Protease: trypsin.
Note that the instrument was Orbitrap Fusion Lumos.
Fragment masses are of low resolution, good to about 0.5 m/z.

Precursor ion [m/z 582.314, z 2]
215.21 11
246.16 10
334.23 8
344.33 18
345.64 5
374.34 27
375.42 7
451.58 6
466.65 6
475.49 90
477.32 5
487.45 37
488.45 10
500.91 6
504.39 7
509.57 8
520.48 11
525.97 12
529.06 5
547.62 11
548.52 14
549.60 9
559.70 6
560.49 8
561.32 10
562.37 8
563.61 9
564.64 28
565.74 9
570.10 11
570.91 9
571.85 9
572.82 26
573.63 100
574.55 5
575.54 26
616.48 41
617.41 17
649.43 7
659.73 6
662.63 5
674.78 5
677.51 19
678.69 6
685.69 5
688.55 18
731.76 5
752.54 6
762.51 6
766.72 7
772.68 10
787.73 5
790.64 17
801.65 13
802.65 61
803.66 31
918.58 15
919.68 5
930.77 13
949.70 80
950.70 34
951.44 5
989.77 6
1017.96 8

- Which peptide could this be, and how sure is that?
  LTFWELQAR
ID confidence: firm

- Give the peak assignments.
  374.34 is y3, 487.45 is y4, 616.48 is y5, 802.65 is y6, 949.70 is y7, 475.49 is y7++, 525.97 is y8++, 215.21 is b2, 548.52 is b4, 677.51 is b5, 790.64 is b6, 918.58 is b7, 989.77 is b8, 344.33 is b3-H2O, 520.48 is a4, 573.63 is p-H2O++, 375.42 is y3 isotope, 488.45 is y4 isotope, 617.41 is y5 isotope, 678.69 is b5 isotope, 803.66 is y6 isotope, 919.68 is b7 isotope, 950.70 is y7 isotope

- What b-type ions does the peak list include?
  b2, b4, b5, b6, b7 and b8.